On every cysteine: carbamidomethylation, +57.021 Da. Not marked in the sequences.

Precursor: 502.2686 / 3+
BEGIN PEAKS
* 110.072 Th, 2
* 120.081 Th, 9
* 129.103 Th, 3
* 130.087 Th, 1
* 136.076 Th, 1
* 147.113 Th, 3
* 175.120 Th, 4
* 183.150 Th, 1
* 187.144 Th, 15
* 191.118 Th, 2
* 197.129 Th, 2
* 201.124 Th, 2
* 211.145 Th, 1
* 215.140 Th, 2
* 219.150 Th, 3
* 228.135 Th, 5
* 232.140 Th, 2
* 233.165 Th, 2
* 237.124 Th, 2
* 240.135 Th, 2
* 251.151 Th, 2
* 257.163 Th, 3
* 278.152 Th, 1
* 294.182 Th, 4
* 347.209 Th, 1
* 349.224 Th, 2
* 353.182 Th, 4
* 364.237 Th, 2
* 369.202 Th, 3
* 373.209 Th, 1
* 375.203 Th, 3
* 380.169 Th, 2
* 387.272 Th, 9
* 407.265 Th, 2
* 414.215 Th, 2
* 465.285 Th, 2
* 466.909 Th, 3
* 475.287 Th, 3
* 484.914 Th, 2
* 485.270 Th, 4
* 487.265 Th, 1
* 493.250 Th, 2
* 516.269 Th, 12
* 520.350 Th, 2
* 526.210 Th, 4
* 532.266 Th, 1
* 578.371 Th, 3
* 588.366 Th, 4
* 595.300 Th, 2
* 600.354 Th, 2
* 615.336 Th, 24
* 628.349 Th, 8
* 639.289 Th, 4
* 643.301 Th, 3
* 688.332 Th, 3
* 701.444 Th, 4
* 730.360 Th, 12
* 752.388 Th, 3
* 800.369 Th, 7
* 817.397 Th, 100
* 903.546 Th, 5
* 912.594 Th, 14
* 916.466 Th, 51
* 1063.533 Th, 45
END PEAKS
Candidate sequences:
- TLGGIFVSDVFHGR (confident)
Modified residues: none; Calculated mass: 1503.7834 Da; Share of listed intensity explained: 69%; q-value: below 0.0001; From protein: Protoporphyrinogen oxidase (BN1205_020000, B9PIE2); Position in protein: 822-835; Residues whose order the peaks leave open: T1-L2, G3-I5
Labelled peaks: immonium H at 110.072 | immonium F at 120.081 | y1 at 175.120 | a2 at 187.144 | b2-H2O at 197.129 | b2 at 215.140 | LGG internal at 228.135 | y2 at 232.140 | y3 at 369.202 | GGIF internal at 375.203 | y4 at 516.269 | y9++ at 532.266 | y5 at 615.336 | y6 at 730.360 | y7-NH3 at 800.369 | y7 at 817.397 | y8 at 916.466 | y9 at 1063.533

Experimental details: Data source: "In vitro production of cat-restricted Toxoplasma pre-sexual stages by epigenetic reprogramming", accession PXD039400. Organisms in this study: Homo sapiens and Toxoplasma gondii RH. Recorded for this sample: strain: RH AP2XII-1 mAID / AP2XI-2 mAID; material: infected human foreskin fibroblast cells; genotype: AP2XII-1 and AP2XI-2 conditional double knockdown (auxin-inducible degron); treatment: indole-3-acetic acid (AP2 depletion); time: 48 h; medium: DMEM with 10% fetal bovine serum. Cleaved with trypsin. Instrument for these spectra: Q Exactive HF.